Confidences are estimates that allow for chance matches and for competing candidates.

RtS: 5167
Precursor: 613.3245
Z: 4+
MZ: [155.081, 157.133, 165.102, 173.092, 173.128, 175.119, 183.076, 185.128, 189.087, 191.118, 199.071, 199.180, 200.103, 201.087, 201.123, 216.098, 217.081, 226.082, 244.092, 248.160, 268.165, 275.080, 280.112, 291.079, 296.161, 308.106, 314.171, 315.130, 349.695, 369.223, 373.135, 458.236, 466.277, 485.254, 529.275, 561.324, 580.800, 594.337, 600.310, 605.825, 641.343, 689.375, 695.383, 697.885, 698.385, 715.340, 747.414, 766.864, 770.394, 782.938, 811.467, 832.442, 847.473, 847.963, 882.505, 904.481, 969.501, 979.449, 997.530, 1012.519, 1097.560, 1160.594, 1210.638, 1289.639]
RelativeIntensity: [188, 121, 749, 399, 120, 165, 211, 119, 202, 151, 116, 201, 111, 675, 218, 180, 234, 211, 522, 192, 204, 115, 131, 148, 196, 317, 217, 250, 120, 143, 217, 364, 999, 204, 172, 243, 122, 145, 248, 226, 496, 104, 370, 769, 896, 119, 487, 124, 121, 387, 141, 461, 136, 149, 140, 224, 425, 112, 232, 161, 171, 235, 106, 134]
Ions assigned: 157.13 internal-AI-CO; 173.09 a2; 173.13 internal-LS-CO; 175.12 y1; 183.08 b2-H2O; 185.13 internal-AI; 189.09 internal-SE-CO; 199.07 internal-SE-H2O; 201.09 b2; 201.12 internal-LS; 216.10 internal-EN-CO; 217.08 internal-SE; 226.08 internal-EN-H2O; 244.09 internal-EN; 296.16 b3-H2O; 314.17 b3; 315.13 internal-NEA; 369.22 y3; 373.14 internal-ENE; 466.28 y4; 485.25 y8^2; 594.34 y5; 605.83 y10^2; 641.34 y11^2; 689.38 y12-NH3^2; 695.38 y6; 697.89 y12^2; 747.41 y13^2; 782.94 y14^2; 832.44 y7; 904.48 y16^2; 969.50 y8; 1012.52 y18^2; 1097.56 y9; 1210.64 y10
Best match: EAILSENEAVLALQHHTQPPPR
Confidence: 99%
Not ruled out: nothing close
Mods: none; Formula: C107H172N32O34; Monoisotopic mass: 2449.2714 Da; Cleavages seen: 17 of 21; From protein: DNA topoisomerase 1 (topA, Q5LNX4); Protein's organism: Ruegeria pomeroyi; Neutral mass: 2449.269 Da; Order not fixed by the main ion series: E1-A2, S5-E6, N7-E8
Likely interfering peptide: FC[+57.0215]NEEYDALHAELTK (3+, m/z 613.94): 248.16 y2; 308.11 b2; 561.32 y5; 698.39 y6; 811.47 y7; 882.51 y8; 997.53 y9; 1160.59 y10; 1289.64 y11

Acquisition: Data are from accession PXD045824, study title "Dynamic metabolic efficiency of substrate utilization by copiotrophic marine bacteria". The study's record names Alteromonas macleodii and Ruegeria pomeroyi DSS-3. Conditions of this sample: strain: DSS-3; material: cells; medium: glucose + acetate. Protease used: trypsin. Measured on Orbitrap Fusion.